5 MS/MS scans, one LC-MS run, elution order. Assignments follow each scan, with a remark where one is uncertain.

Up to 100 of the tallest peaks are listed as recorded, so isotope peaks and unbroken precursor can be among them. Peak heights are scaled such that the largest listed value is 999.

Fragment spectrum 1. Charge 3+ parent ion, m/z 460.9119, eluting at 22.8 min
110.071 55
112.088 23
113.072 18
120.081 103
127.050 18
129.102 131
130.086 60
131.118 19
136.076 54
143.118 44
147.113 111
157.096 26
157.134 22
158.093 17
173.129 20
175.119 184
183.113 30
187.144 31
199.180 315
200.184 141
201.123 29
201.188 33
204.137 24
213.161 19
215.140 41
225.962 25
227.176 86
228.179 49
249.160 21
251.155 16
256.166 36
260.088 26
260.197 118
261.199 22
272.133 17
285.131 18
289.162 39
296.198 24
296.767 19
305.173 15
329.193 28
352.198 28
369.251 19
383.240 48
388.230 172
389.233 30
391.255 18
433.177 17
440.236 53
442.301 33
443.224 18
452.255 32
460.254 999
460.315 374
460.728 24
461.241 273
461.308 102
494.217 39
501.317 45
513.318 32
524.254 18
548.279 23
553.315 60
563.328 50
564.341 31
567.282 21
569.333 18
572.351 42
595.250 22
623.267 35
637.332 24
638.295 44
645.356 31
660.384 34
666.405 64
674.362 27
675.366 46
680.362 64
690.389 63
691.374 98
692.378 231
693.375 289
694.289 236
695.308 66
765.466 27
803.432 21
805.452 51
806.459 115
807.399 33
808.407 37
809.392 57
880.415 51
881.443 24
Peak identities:
* 175.119 = y1 +R
* 289.162 = y2 +N
* 388.230 = y3 +V
* 501.317 = y4 +I
* 572.351 = y5 +A
* 215.140 = b2 +TI
* 352.198 = b3 +H
* 524.254 = b5 +N(deam)G
* 637.332 = b6 +I
* 809.392 = b8 +GD
* 880.415 = b9 +A
* 158.093 = y1-NH3
* 272.133 = y2-NH3
* 187.144 = a2
* 110.071 = Imm-H
* 112.088 = Imm-R-NH3
* 389.233 = y3 13C
Possible sequences:
  TIHN(deam)GIGDAIVNR, good

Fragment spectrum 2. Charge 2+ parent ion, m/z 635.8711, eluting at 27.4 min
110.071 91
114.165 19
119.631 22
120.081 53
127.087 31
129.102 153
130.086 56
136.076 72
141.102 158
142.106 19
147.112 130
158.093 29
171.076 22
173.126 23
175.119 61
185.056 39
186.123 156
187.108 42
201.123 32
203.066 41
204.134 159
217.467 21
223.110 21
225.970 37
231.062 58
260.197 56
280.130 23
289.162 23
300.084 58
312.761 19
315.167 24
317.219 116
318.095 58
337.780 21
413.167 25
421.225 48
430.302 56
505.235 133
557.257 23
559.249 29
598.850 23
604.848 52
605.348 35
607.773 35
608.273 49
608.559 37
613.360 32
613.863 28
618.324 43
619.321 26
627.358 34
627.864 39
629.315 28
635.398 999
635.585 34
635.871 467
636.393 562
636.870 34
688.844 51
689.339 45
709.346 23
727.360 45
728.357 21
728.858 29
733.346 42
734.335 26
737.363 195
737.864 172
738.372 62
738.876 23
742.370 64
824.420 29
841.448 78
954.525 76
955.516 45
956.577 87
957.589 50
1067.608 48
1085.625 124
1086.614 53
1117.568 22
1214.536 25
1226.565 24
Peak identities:
* 147.112 = y1 +K
* 204.134 = y2 +G
* 317.219 = y3 +L
* 430.302 = y4 +I
* 956.577 = y9
* 1085.625 = y10 +E
* 315.167 = b2 +K(cam)E
* 742.370 = b6
* 841.448 = b7 +V
* 421.225 = b7++
* 954.525 = b8 +I
* 1067.608 = b9 +L
* 129.102 = y1-H2O
* 130.086 = y1-NH3
* 186.123 = y2-H2O
* 187.108 = y2-NH3
* 413.167 = b3-NH3
* 824.420 = b7-NH3
* 627.358 = parent-NH3++
* 635.871 = parent++
* 627.864 = parent-NH3++ 13C
Possible sequences:
  K(cam)EDAQLVILGK, tentative
  (cam)-KEDAQLVILGK, speculative
Positional isomers that this scan does not fully resolve.

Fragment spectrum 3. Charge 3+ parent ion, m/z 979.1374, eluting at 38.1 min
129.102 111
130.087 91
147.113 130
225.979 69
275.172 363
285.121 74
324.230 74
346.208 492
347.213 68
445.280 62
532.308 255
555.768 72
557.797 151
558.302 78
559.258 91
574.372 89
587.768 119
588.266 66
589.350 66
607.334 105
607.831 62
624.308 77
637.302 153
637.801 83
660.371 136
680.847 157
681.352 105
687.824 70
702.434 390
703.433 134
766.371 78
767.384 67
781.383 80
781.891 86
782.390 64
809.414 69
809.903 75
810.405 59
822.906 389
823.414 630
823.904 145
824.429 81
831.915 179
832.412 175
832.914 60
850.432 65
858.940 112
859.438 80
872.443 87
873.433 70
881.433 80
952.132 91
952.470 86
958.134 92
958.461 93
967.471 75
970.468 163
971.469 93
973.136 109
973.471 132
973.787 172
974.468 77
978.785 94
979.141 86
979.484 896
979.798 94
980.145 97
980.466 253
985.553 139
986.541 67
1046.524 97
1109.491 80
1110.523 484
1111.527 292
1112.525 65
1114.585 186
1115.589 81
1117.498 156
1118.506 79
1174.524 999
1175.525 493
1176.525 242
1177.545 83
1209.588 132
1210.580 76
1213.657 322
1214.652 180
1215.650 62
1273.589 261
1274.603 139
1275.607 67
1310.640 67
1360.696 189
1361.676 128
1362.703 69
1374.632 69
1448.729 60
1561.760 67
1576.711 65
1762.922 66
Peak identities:
* 147.113 = y1 +K
* 275.172 = y3 +GA
* 346.208 = y4 +A
* 445.280 = y5 +V
* 532.308 = y6 +S
* 660.371 = y7 +Q
* 1117.498 = y10 +MM(diox)Y
* 559.258 = y10++
* 1174.524 = y11 +G
* 587.768 = y11++
* 1273.589 = y12 +V
* 637.302 = y12++
* 1374.632 = y13 +T
* 687.824 = y13++
* 324.230 = b3 +LPI
* 574.372 = b5 +LH
* 702.434 = b6 +Q
* 985.553 = b9 +PAD
* 1114.585 = b10 +E
* 557.797 = b10++
* 1213.657 = b11 +V
* 607.334 = b11++
* 1360.696 = b12 +M(ox)
* 680.847 = b12++
* 1561.760 = b14 +SN
* 781.383 = b14++
* 831.915 = b15++ +T
* 881.433 = b16++ +V
* 129.102 = y1-H2O
* 130.087 = y1-NH3
* 822.906 = b15-H2O++
* 823.414 = b15-NH3++
* 872.443 = b16-H2O++
* 973.136 = parent-H2O+++
* 979.141 = parent+++
* 589.350 = PILHQ internal
* 347.213 = y4 13C
* 558.302 = b10++ 13C
* 588.266 = y11++ 13C
* 607.831 = b11++ 13C
* 637.801 = y12++ 13C
* 681.352 = b12++ 13C
* 703.433 = b6 13C
* 781.891 = b14++ 13C
* 782.390 = b14++ 13C2
* 832.412 = b15++ 13C
* 832.914 = b15++ 13C2
* 973.471 = parent-H2O+++ 13C
* 1115.589 = b10 13C
* 1118.506 = y10 13C
* 1175.525 = y11 13C
* 1176.525 = y11 13C2
* 1214.652 = b11 13C
* 1215.650 = b11 13C2
* 1274.603 = y12 13C
* 1275.607 = y12 13C2
Possible sequences:
  LPILHQPADEVM(ox)SNTVGMM(diox)YQSVAGAK, tentative
  LPILHQPADEVM(ox)SNTVGM(diox)MYQSVAGAK, speculative
Positional isomers that this scan does not fully resolve.

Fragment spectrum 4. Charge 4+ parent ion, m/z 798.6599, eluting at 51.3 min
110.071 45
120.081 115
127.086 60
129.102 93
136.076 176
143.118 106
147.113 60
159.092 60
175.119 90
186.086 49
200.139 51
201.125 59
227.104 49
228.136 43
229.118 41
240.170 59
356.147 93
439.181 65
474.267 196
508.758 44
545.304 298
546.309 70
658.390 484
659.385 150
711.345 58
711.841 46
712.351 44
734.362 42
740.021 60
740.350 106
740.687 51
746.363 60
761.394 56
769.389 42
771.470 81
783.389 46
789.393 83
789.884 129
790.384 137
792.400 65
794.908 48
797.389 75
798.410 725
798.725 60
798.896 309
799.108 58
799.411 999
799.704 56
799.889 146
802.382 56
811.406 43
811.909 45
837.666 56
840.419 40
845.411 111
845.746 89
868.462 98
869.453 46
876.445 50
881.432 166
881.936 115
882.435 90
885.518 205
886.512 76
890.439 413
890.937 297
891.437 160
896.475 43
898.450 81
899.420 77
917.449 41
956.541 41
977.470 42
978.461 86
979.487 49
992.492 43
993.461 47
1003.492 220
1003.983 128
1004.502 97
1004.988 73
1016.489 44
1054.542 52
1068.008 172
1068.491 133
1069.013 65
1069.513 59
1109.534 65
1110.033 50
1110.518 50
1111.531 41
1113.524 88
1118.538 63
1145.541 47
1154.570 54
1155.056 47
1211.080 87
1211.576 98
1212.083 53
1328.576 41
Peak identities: none
Possible sequences: unknown

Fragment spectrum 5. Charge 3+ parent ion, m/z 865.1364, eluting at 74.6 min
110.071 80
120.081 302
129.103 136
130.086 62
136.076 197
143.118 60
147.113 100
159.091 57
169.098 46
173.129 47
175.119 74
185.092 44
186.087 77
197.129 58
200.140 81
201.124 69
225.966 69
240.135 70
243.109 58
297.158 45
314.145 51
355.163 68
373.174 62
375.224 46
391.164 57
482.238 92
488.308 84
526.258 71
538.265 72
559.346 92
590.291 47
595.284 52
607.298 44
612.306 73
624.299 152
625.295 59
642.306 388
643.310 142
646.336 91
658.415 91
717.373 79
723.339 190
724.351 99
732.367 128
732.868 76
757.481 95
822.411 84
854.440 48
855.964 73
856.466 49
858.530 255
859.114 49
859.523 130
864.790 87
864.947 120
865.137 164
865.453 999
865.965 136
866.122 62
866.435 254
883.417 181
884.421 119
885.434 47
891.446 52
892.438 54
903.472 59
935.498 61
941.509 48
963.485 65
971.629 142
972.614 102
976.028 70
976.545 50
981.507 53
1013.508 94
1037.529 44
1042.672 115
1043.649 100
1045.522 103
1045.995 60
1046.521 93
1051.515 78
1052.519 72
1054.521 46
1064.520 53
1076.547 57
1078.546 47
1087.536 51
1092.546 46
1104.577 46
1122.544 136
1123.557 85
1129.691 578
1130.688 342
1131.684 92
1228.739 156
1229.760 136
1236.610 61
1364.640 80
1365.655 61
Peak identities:
* 147.113 = y1 +K
* 375.224 = y3 +LD
* 488.308 = y4 +L
* 559.346 = y5 +A
* 658.415 = y6 +V
* 757.481 = y7 +V
* 858.530 = y8 +T
* 971.629 = y9 +I
* 1042.672 = y10 +A
* 1129.691 = y11 +S
* 1228.739 = y12 +V
* 976.028 = y21++
* 185.092 = b2 +SP
* 373.174 = b4 +TS
* 642.306 = b7 +PTA
* 883.417 = b10 +PGS
* 1051.515 = b12 +PA
* 1122.544 = b13 +A
* 1236.610 = b15 +GG
* 1364.640 = b16 +Q
* 129.103 = y1-H2O
* 130.086 = y1-NH3
* 355.163 = b4-H2O
* 624.299 = b7-H2O
* 859.114 = parent-NH3+++
* 186.087 = AGG internal
* 240.135 = PAA internal
* 243.109 = GGQ internal
* 297.158 = PAAG internal
* 314.145 = AGGQ internal
* 482.238 = PAAGGQ internal
* 643.310 = b7 13C
* 884.421 = b10 13C
* 1052.519 = b12 13C
* 1130.688 = y11 13C
* 1131.684 = y11 13C2
* 1365.655 = b16 13C
Possible sequences:
  SPTSPTAPGSPAAGGQVSAITVVALLDK as its M+1 isotope, firm

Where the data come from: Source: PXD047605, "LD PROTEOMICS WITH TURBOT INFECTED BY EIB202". Sampled organism(s): Scophthalmus maximus. Protease used: trypsin. MS2 spectra: HCD, acquired on Q Exactive HF.